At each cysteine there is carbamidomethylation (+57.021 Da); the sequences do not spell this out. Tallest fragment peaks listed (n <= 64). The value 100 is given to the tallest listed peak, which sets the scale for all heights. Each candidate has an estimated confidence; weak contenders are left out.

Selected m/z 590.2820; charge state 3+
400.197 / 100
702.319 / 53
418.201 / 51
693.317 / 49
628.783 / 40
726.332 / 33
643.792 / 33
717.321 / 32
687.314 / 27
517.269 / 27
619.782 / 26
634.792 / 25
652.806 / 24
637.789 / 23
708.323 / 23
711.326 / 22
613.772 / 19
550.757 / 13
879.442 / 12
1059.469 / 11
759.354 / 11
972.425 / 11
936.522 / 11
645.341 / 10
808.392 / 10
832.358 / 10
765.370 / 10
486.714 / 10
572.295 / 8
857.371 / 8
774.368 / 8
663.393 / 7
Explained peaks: none
Top candidate: unassigned

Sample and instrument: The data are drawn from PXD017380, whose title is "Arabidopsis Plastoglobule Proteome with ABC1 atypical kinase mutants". The sample analysed here came from Arabidopsis thaliana. Conditions of this sample: strain: Col-0; time: 2.5 weeks growth; medium: soil, 16 hour photoperiod. Protein digestion was performed with trypsin. The data come from Q Exactive.